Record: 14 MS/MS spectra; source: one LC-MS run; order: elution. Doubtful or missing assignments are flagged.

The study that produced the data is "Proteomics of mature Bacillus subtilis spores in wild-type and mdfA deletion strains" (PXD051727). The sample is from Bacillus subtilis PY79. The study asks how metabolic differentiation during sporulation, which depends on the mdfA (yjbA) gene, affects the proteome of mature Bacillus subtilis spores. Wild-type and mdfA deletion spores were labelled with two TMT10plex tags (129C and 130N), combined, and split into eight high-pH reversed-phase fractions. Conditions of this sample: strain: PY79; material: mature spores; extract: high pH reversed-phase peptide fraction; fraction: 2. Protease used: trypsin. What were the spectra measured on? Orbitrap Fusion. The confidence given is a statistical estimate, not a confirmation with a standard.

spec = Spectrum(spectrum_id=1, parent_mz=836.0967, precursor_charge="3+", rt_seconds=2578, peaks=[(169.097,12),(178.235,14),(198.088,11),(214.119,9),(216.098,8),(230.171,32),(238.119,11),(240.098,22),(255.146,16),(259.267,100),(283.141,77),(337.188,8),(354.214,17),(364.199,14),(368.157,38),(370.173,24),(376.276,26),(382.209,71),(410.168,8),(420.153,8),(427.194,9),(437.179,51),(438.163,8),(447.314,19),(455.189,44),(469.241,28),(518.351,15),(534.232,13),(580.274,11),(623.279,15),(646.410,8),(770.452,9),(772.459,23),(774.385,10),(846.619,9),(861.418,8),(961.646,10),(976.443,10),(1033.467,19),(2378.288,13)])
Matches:
  [TMT6plex]-VSENN[Deamidated]SNGPIGTTETEQAAK[TMT6plex] (50%)
  [TMT6plex]-VSEN[Deamidated]NSNGPIGTTETEQAAK[TMT6plex] (35%)
The doubt is over which residue is modified.
Peak annotations (best match): 230.171 (whole tag), 376.276 (y_1), 447.314 (y_2), 518.351 (y_3), 646.410 (y_4), 774.385 (b_5), 861.418 (b_6)

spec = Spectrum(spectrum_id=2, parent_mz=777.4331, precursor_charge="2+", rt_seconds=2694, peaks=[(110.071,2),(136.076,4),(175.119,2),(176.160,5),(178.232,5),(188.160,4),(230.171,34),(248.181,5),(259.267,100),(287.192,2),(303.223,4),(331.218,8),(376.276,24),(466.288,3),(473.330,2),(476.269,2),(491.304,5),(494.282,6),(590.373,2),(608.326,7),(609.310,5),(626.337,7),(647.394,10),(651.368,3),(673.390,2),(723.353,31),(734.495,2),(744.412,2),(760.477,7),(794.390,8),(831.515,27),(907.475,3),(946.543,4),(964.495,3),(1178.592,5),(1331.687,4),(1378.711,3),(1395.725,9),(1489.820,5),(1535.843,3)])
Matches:
  [TMT6plex]-TYNN[Deamidated]AIGVDK[TMT6plex] (98%)
Peak annotations: 136.076 (immonium Y), 230.171 (whole tag), 303.223 (a_1), 331.218 (b_1), 376.276 (y_1), 466.288 (a_2), 476.269 (b_2-18), 491.304 (y_2), 494.282 (b_2), 590.373 (y_3), 608.326 (b_3), 647.394 (y_4), 723.353 (b_4), 760.477 (y_5), 794.390 (b_5), 831.515 (y_6), 907.475 (b_6), 946.543 (y_7), 964.495 (b_7), 1178.592 (b_9)

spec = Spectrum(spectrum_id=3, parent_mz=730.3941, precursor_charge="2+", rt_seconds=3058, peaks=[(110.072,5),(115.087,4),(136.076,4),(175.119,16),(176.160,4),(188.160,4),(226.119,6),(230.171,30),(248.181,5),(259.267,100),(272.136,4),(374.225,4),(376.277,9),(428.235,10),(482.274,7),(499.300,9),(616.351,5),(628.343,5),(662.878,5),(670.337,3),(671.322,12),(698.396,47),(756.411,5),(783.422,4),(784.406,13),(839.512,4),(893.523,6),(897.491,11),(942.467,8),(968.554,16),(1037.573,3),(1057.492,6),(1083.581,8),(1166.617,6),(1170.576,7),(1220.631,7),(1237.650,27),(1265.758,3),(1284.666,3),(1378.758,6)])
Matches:
  [TMT6plex]-M[Oxidation]N[Deamidated]ENIIPLNR (90%)
Peak annotations: 175.119 (y_1), 230.171 (whole tag), 272.136 (y_2-17), 428.235 (b_2-64), 482.274 (y_4-17), 499.300 (y_4), 671.322 (b_4-64), 698.396 (p-64^2), 784.406 (b_5-64), 839.512 (y_7), 897.491 (b_6-64), 968.554 (y_8), 1083.581 (y_9)

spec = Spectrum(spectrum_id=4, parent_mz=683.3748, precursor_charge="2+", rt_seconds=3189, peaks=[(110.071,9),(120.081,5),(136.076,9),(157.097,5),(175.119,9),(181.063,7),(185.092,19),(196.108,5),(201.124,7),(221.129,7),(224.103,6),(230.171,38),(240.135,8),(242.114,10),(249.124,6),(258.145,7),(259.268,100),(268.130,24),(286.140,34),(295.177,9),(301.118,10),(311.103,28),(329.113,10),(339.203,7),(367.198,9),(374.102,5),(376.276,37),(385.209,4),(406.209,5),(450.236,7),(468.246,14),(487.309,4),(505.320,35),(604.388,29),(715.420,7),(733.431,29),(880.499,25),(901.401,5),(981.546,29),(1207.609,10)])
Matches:
  [TMT6plex]-LNAAYEAIDR picked at isotope +1 (50%)
Peak annotations: 136.076 (immonium Y), 175.119 (y_1), 230.171 (whole tag)

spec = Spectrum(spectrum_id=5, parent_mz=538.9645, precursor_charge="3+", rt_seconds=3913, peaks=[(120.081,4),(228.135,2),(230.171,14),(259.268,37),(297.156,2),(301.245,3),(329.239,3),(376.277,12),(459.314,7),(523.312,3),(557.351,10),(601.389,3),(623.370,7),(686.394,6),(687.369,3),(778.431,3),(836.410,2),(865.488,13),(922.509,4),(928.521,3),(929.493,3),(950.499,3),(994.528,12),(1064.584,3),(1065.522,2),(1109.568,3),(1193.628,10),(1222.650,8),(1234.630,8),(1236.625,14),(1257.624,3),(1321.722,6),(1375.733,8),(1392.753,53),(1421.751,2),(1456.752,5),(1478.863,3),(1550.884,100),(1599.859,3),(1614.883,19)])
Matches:
  [TMT6plex]-VIDEIEAAM[Oxidation]K[TMT6plex] with a sodium ion in place of a proton (+21.982 Da); the site is not settled (40%)
Peak annotations: 230.171 (whole tag), 301.245 (a_1), 329.239 (b_1), 376.277 (y_1), 459.314 (y_2-64), 523.312 (y_2), 557.351 (b_3), 601.389 (y_4-64), 686.394 (b_4), 922.509 (a_6), 929.493 (y_6), 950.499 (b_6), 1109.568 (y_8-64), 1222.650 (y_9-64), 1614.883 (p)

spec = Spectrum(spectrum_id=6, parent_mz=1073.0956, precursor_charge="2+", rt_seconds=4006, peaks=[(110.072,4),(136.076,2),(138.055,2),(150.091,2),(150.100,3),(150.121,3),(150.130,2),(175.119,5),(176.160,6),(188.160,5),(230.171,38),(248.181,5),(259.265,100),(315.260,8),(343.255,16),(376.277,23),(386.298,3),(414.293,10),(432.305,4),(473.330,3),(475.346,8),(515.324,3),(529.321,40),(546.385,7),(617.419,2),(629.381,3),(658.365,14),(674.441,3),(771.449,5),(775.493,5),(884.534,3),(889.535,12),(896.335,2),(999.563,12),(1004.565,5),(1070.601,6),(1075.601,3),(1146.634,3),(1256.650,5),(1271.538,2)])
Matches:
  [TMT6plex]-LAN[Deamidated]EILDAAN[Deamidated]NTGAAVK[TMT6plex] (99%)
Peak annotations: 230.171 (whole tag), 315.260 (a_1), 343.255 (b_1), 376.277 (y_1), 386.298 (a_2), 414.293 (b_2), 475.346 (y_2), 529.321 (b_3), 546.385 (y_3), 617.419 (y_4), 658.365 (b_4), 674.441 (y_5), 771.449 (b_5), 775.493 (y_6), 884.534 (b_6), 889.535 (y_7), 999.563 (b_7), 1004.565 (y_8), 1070.601 (b_8), 1075.601 (y_9), 1146.634 (y_10), 1256.650 (b_10)

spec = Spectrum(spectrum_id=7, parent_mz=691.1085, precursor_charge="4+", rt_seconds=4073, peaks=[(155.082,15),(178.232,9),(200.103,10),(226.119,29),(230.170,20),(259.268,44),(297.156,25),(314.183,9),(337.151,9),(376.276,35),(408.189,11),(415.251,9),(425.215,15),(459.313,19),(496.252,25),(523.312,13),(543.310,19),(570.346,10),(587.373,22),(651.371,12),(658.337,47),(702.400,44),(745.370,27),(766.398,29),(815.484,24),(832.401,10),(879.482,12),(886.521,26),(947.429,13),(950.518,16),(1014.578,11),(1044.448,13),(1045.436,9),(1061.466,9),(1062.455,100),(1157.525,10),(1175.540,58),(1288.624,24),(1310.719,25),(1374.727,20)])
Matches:
  [TMT6plex]-ANQN[Deamidated]SSN[Deamidated]DLLVPGAAQAIDQM[Oxidation]K[TMT6plex] (98%)
Peak annotations: 155.082 (int PG), 200.103 (int AQ), 226.119 (int PGA), 230.170 (whole tag), 297.156 (int PGAA), 376.276 (y_1), 415.251 (b_2), 425.215 (int PGAAQ), 459.313 (y_2-64), 496.252 (int PGAAQA), 523.312 (y_2), 543.310 (b_3), 587.373 (y_3-64), 651.371 (y_3), 658.337 (b_4), 702.400 (y_4-64), 745.370 (b_5), 766.398 (y_4), 815.484 (y_5-64), 832.401 (b_6), 879.482 (y_5), 886.521 (y_6-64), 947.429 (b_7), 950.518 (y_6), 1014.578 (y_7-64), 1044.448 (b_8-18), 1045.436 (b_8-17), 1062.455 (b_8), 1157.525 (b_9-18), 1175.540 (b_9), 1288.624 (b_10), 1374.727 (y_11)

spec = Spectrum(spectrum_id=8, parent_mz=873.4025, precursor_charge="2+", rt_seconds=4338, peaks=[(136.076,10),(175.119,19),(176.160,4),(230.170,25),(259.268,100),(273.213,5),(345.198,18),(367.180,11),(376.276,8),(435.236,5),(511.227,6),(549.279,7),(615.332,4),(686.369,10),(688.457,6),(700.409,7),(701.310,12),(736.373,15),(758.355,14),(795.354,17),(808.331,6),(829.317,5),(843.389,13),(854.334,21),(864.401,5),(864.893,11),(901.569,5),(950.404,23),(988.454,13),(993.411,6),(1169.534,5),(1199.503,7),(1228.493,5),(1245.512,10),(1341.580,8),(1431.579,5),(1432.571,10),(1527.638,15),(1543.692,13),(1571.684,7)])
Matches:
  [TMT6plex]-DLYDFYENPYR and a sodium ion in place of a proton (+21.982 Da), position not fixed by the fragments (90%)
Peak annotations: 136.076 (immonium Y), 175.119 (y_1), 230.170 (whole tag), 345.198 (b_1), 435.236 (y_3), 549.279 (y_4), 701.310 (y_10^2), 758.355 (b_4), 864.401 (p-18^2), 864.893 (p-17^2), 988.454 (y_7), 1543.692 (a_10), 1571.684 (b_10)

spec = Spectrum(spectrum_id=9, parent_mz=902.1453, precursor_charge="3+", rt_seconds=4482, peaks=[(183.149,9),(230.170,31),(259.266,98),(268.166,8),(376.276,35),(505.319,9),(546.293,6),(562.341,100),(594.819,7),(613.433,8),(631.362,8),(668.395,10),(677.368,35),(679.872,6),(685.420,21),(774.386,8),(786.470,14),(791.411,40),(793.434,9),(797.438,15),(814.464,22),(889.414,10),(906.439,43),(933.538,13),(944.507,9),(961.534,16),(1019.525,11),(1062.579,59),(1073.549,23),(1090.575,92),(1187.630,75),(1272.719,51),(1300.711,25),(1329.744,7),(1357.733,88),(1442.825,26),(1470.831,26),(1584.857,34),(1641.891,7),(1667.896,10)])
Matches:
  [TMT6plex]-AIRDEFEPIGLNTLN[Deamidated]NN[Deamidated]GEK[TMT6plex] (95%)
Peak annotations: 230.170 (whole tag), 268.166 (int PIG), 376.276 (y_1), 505.319 (y_2), 562.341 (y_3), 668.395 (b_4-17), 677.368 (y_4), 685.420 (b_4), 774.386 (y_5-17), 786.470 (a_5), 791.411 (y_5), 797.438 (b_5-17), 814.464 (b_5), 889.414 (y_6-17), 906.439 (y_6), 933.538 (a_6), 944.507 (b_6-17), 961.534 (b_6), 1019.525 (y_7), 1062.579 (a_7), 1073.549 (b_7-17), 1090.575 (b_7), 1187.630 (b_8), 1272.719 (a_9), 1300.711 (b_9), 1329.744 (a_10), 1357.733 (b_10), 1442.825 (a_11), 1470.831 (b_11), 1584.857 (b_12), 1667.896 (b_13-18)

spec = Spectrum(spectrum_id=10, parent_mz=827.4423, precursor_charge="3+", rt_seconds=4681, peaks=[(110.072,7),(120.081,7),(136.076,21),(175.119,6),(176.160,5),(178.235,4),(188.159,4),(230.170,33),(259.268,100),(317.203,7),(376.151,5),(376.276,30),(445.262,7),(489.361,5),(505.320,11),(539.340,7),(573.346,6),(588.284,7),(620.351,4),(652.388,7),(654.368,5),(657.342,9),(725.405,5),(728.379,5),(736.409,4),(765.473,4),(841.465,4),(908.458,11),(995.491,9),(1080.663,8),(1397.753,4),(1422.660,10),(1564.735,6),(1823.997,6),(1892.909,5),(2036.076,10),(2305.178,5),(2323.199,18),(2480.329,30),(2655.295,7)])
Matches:
  [TMT6plex]-SQPDALIESDDAAVTQVIK[TMT6plex] plus a sodium ion in place of a proton (+21.982 Da), site not determined (90%)
Peak annotations: 230.170 (whole tag), 317.203 (b_1), 376.276 (y_1), 445.262 (b_2), 489.361 (y_2), 657.342 (b_4), 728.379 (b_5), 841.465 (b_6), 1397.753 (y_11), 1422.660 (b_11), 1564.735 (b_13), 1823.997 (y_15), 1892.909 (b_16), 2036.076 (y_17), 2480.329 (p)

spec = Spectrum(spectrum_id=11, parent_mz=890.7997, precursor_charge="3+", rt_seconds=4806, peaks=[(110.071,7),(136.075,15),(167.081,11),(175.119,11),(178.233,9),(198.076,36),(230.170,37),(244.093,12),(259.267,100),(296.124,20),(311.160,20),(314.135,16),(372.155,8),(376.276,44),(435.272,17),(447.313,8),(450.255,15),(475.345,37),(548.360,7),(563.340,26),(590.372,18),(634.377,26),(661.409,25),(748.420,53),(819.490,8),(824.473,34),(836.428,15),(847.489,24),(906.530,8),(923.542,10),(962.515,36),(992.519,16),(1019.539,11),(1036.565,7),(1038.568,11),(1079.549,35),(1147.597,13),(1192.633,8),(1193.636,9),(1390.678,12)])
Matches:
  [TMT6plex]-GYLANVN[Deamidated]GQQDIQDVYADVK[TMT6plex] picked at isotope +1 (90%)
Peak annotations: 136.075 (immonium Y), 230.170 (whole tag), 244.093 (int QD), 376.276 (y_1), 450.255 (b_2), 475.345 (y_2), 563.340 (b_3), 590.372 (y_3), 634.377 (b_4), 661.409 (y_4), 748.420 (b_5), 819.490 (a_6), 824.473 (y_5), 847.489 (b_6), 923.542 (y_6), 962.515 (b_7), 1019.539 (b_8), 1038.568 (y_7), 1147.597 (b_9), 1390.678 (b_11)

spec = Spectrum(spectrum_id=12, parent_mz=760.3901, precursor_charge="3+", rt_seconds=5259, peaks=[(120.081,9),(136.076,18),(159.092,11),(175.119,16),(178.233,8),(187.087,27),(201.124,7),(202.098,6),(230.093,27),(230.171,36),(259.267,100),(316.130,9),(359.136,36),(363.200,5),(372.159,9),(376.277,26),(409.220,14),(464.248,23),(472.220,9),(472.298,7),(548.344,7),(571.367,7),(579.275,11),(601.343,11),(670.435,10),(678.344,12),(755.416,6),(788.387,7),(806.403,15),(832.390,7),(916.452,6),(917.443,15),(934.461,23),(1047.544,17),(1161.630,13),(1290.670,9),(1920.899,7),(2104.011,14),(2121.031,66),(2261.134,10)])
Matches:
  [TMT6plex]-NETEEFLFVVDNTNK[TMT6plex] plus a sodium ion in place of a proton (+21.982 Da), site not determined (40%)
Peak annotations: 120.081 (immonium F), 230.171 (whole tag), 376.277 (y_1), 832.390 (b_5)

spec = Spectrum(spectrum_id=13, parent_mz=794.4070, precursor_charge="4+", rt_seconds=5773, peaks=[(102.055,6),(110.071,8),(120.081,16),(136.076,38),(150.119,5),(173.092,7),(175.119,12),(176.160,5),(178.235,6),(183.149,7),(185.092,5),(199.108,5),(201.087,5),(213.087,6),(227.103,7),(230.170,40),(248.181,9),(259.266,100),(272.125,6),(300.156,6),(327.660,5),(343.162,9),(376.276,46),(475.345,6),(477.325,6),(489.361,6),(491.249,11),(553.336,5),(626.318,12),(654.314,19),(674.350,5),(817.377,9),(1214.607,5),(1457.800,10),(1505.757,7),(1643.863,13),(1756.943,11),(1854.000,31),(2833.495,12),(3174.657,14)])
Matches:
  [TMT6plex]-M[Oxidation]NYYTTAETPLGELIIAEEEDRITR picked at isotope +1 (90%)
Peak annotations: 102.055 (immonium E), 136.076 (immonium Y), 175.119 (y_1), 230.170 (whole tag), 300.156 (int LGE), 491.249 (b_2), 626.318 (a_3), 654.314 (b_3), 817.377 (b_4), 1214.607 (y_10-17), 1457.800 (y_12), 1643.863 (y_14), 1756.943 (y_15), 1854.000 (y_16)

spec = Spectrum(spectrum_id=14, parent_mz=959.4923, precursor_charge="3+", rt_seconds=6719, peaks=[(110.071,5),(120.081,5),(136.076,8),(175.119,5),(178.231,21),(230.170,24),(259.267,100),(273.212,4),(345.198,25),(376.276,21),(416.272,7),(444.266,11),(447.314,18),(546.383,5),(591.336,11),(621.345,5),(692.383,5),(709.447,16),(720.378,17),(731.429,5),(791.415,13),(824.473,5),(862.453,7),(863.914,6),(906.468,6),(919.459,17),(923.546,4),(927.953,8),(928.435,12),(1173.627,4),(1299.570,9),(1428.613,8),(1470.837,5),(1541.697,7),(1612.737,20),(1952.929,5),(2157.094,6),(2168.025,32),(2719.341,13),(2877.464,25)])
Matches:
  [TMT6plex]-DVFEAAGENDEIALEVVDYVAK[TMT6plex] plus a sodium ion in place of a proton (+21.982 Da), site not determined (90%)
Peak annotations: 120.081 (immonium F), 136.076 (immonium Y), 230.170 (whole tag), 345.198 (b_1), 376.276 (y_1), 416.272 (a_2), 444.266 (b_2), 447.314 (y_2), 546.383 (y_3), 591.336 (b_3), 692.383 (a_4), 709.447 (y_4), 720.378 (b_4), 791.415 (b_5), 824.473 (y_5), 862.453 (b_6), 906.468 (y_14-17^2), 923.546 (y_6), 1428.613 (b_11), 1541.697 (b_12), 1612.737 (b_13), 2157.094 (y_18), 2168.025 (b_18)